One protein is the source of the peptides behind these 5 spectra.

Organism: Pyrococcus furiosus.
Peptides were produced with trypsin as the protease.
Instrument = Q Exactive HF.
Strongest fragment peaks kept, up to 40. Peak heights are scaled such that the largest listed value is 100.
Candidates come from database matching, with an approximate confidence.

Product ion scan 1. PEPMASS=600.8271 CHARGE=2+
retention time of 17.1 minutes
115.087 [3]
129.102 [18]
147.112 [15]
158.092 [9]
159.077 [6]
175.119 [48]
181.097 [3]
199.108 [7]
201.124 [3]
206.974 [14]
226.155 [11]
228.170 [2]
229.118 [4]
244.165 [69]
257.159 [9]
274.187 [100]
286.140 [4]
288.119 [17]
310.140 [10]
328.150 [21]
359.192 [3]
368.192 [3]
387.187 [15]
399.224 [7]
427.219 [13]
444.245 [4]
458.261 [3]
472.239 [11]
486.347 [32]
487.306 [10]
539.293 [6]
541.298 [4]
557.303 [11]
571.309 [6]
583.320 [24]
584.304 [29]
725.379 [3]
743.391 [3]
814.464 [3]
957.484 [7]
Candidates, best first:
1) TGEVVKEVDPK, 99%
Ion assignments: 129.102 -> y1-H2O, 147.112 -> y1, 159.077 -> b2, 226.155 -> y2-H2O, 244.165 -> y2, 286.140 -> int. GEV, 288.119 -> b3, 359.192 -> y3, 387.187 -> b4, 399.224 -> y7-NH3^2+, 458.261 -> y4, 472.239 -> int. KEVD, 541.298 -> y10-H2O^2+, 725.379 -> b7-H2O, 743.391 -> b7, 814.464 -> y7, 957.484 -> b9

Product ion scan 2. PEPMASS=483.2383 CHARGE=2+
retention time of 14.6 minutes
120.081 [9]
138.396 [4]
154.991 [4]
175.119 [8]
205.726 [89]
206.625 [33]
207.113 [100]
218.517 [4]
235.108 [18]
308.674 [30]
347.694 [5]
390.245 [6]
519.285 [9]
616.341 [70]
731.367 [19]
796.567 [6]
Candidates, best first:
1) SFDPESKR, 99%
Ion assignments: 120.081 -> immonium F, 175.119 -> y1, 207.113 -> a2, 235.108 -> b2, 308.674 -> y5^2+, 390.245 -> y3, 519.285 -> y4, 616.341 -> y5, 731.367 -> y6

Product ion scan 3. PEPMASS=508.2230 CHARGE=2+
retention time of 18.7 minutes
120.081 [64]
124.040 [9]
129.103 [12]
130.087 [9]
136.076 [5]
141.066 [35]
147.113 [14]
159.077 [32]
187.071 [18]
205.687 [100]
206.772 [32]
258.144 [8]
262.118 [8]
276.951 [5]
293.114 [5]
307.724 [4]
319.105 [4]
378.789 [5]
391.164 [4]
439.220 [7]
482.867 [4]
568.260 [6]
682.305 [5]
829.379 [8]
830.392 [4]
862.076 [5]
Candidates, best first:
1) GEFNEYEK, 99%
Ion assignments: 120.081 -> immonium F, 129.103 -> y1-H2O, 130.087 -> y1-NH3, 136.076 -> immonium Y, 147.113 -> y1, 159.077 -> a2, 187.071 -> b2, 258.144 -> y2-H2O, 262.118 -> int. FN, 293.114 -> int. EY, 391.164 -> int. EFN, 439.220 -> y3, 568.260 -> y4, 682.305 -> y5, 829.379 -> y6

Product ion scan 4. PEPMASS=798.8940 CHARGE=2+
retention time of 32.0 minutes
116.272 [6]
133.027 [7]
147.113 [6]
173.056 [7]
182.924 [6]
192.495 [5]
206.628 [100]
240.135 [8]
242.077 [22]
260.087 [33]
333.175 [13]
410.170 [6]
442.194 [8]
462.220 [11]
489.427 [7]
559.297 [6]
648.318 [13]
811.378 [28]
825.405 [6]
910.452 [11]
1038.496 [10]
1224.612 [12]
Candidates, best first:
1) DGSLSVQVYSVEGEK, 99%
Ion assignments: 147.113 -> y1, 173.056 -> b2, 242.077 -> b3-H2O, 260.087 -> b3, 333.175 -> y3, 442.194 -> b5-H2O, 462.220 -> y4, 648.318 -> y6, 811.378 -> y7, 910.452 -> y8, 1038.496 -> y9, 1224.612 -> y11

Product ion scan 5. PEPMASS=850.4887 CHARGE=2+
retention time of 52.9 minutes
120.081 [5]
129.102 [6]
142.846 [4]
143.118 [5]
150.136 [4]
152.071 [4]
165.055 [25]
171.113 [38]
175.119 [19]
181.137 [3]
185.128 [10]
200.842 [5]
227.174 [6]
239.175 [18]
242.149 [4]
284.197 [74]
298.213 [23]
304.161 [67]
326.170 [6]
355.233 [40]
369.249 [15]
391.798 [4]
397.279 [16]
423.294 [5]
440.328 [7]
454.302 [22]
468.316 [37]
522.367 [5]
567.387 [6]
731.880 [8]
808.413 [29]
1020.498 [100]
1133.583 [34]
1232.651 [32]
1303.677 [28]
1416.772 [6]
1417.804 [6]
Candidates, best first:
1) VAILAVIPDLLYDER, 99%
Ion assignments: 143.118 -> a2, 171.113 -> b2, 175.119 -> y1, 185.128 -> int. AI, 227.174 -> int. IL, 284.197 -> b3, 298.213 -> int. AIL, 304.161 -> y2, 326.170 -> int. IPD, 369.249 -> int. AILA, 397.279 -> b4, 468.316 -> b5, 567.387 -> b6, 808.413 -> y6, 1020.498 -> y8, 1133.583 -> y9, 1232.651 -> y10, 1303.677 -> y11, 1416.772 -> y12

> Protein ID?
Vitamin B12-dependent ribonucleoside-diphosphate reductase (rnr, E7FHX6).